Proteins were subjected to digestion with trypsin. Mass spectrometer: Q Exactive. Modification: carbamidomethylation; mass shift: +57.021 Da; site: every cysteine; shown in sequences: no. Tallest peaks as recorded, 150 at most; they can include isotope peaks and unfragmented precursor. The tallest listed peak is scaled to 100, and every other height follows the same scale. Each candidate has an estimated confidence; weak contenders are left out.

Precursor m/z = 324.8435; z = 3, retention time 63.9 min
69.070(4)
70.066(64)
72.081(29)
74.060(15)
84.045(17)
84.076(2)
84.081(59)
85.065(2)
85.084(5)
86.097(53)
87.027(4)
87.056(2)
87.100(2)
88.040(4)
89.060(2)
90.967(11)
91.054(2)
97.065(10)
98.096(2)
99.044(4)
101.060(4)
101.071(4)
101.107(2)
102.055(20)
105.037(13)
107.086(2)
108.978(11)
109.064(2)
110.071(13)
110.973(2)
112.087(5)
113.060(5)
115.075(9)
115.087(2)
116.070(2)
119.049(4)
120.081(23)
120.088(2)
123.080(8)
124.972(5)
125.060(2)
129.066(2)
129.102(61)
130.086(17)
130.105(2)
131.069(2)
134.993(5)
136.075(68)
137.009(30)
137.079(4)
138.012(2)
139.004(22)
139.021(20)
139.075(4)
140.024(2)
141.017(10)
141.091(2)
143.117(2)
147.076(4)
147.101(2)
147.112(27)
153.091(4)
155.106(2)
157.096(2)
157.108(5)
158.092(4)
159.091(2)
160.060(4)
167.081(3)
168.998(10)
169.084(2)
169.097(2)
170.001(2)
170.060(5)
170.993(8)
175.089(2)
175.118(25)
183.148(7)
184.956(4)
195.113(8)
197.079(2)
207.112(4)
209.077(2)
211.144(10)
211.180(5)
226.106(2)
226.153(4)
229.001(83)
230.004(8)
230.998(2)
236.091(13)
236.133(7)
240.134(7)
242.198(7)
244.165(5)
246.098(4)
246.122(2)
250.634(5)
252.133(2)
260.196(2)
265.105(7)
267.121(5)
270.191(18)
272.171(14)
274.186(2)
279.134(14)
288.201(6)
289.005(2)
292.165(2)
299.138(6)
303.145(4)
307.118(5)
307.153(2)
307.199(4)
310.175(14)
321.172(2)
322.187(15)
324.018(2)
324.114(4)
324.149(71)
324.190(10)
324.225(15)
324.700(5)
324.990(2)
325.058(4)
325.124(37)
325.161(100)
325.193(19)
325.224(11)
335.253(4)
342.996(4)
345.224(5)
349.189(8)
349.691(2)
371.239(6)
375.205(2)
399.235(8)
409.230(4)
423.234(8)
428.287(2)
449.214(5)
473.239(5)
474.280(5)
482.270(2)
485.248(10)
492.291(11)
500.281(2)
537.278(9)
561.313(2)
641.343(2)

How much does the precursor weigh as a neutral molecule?
Take the m/z, subtract 1.00728, multiply what remains by 3, and you get 971.509 Da.

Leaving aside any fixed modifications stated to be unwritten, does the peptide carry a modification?
No.

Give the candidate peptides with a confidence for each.
RLETYYK (prob. 90%)

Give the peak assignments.
147.112  y1 +K
74.060  y1++
310.175  y2 +Y
473.239  y3 +Y
270.191  b2 +RL
399.235  b3 +E
500.281  b4 +T
129.102  y1-H2O
130.086  y1-NH3
292.165  y2-H2O
147.076  y2-NH3++
279.134  y4-NH3++
482.270  b4-H2O
242.198  a2
371.239  a3
84.045  imm(E-H2O)
84.081  imm(K-NH3)
86.097  imm(L/I)
101.107  imm(K)
102.055  imm(E)
112.087  imm(R-NH3)
136.075  imm(Y)
85.084  imm(K-NH3) 13C
87.100  imm(L/I) 13C
130.105  y1-H2O 13C
137.079  imm(Y) 13C

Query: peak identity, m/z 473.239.
You are looking at y3 at m/z 473.239, which corresponds to the last 3 residues (YYK), charge 1+.

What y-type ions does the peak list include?
y1, y2 and y3.